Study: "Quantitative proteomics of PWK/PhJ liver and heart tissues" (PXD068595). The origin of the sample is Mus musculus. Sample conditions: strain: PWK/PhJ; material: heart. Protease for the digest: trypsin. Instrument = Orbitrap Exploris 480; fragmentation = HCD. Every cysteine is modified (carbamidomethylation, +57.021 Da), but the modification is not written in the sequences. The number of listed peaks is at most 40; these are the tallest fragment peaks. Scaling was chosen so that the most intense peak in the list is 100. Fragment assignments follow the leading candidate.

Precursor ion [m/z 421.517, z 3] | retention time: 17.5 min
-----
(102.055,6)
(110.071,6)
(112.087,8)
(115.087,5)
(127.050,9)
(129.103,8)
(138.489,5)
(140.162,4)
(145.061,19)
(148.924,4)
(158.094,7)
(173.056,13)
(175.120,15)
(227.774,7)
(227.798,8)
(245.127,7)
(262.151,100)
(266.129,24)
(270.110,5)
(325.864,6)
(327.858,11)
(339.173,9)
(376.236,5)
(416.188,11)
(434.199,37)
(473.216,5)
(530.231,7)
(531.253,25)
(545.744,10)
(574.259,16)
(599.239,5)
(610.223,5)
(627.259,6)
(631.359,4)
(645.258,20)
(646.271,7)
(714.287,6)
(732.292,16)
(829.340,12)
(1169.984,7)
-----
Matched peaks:
m/z 175.120: y1 +R
m/z 262.151: y2 +S
m/z 434.199: y4 +GD
m/z 531.253: y5 +P
m/z 266.129: y5^2
m/z 545.744: y11^2
m/z 574.259: y12^2 +G
m/z 173.056: b2 +DG
m/z 530.231: b6
m/z 645.258: b7 +D
m/z 732.292: b8 +S
m/z 829.340: b9 +P
m/z 158.094: y1-NH3
m/z 245.127: y2-NH3
m/z 416.188: y4-H2O
m/z 714.287: b8-H2O
m/z 145.061: a2
m/z 270.110: PGD internal
m/z 112.087: imm R-NH3
Call: DGGSRGDSPGDSR, 99%
PTMs: none; Chemical formula: C46H75N19O23; Matched intensity: 73%; Bond coverage: 8 of 12; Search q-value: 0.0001; Neutral mass: 1261.529 Da